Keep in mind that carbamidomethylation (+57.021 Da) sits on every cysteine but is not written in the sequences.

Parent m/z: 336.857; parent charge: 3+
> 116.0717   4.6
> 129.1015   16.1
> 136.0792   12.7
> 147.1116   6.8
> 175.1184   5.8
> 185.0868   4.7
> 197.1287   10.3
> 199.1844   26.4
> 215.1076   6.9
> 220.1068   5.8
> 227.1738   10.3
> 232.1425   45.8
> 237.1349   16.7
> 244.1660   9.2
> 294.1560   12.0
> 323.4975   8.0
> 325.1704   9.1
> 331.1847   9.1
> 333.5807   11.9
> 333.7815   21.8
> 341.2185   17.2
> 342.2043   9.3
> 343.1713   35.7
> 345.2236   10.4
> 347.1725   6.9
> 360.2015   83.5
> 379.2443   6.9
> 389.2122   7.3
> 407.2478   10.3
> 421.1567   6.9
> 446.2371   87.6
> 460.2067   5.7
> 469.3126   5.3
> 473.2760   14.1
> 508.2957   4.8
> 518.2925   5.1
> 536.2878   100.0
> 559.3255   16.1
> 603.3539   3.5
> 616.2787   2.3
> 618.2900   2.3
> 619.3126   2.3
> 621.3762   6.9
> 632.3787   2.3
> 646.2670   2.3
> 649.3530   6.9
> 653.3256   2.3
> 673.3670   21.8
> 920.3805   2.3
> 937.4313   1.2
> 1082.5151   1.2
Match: VHGLEIQGR - near certain
Molecular formula: C43H73N15O13
Theoretical neutral mass: 1007.5512 Da
Explained intensity: 58%
Cleavages seen: 7 of 8
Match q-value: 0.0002
Annotation:
- 175.1184: y1
- 232.1425: y2
- 360.2015: y3
- 473.2760: y4
- 237.1349: b2
- 294.1560: b3
- 407.2478: b4
- 536.2878: b5
- 389.2122: b7++
- 343.1713: y3-NH3
- 446.2371: y8-H2O++
- 379.2443: a4
- 331.1847: prec-NH3+++

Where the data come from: Digestion was done with trypsin.